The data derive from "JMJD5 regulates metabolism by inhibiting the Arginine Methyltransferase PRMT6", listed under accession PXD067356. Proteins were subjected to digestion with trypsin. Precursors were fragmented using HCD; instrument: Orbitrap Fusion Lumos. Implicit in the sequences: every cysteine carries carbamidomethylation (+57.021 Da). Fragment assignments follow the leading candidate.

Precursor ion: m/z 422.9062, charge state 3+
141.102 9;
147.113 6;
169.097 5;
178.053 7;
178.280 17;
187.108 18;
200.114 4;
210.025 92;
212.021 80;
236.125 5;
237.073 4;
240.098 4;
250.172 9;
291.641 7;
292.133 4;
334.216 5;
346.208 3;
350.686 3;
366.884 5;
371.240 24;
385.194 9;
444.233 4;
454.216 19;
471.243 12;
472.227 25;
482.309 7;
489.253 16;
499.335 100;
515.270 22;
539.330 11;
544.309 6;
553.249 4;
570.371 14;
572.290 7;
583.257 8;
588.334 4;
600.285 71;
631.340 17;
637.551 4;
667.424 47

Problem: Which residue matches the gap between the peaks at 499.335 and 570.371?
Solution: The gap amounts to 71.036; the matching residue is alanine (A) at residue mass 71.037.

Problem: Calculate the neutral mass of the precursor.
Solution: 1265.697 Da, obtained as 3 × (m/z − 1.00728).

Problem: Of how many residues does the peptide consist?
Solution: It has 11 residues.

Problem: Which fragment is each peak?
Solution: 147.113 -> y1; 499.335 -> y4; 250.172 -> y4²⁺; 570.371 -> y5; 667.424 -> y6; 334.216 -> y6²⁺; 200.114 -> b1; 385.194 -> b3; 472.227 -> b4; 600.285 -> b5; 482.309 -> y4-NH3; 454.216 -> b4-H2O; 583.257 -> b5-NH3; 291.641 -> b5-H2O²⁺; 292.133 -> b5-NH3²⁺; 444.233 -> a4; 572.290 -> a5; 141.102 -> int. PA-CO; 169.097 -> int. PA

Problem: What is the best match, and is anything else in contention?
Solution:
1) (carb)-RQGSQPAPVRK: good, 85%

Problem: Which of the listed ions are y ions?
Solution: y1, y4, y5 and y6.

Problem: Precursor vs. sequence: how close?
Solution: We calculate m/z 422.9057, so the error is +1.2 ppm.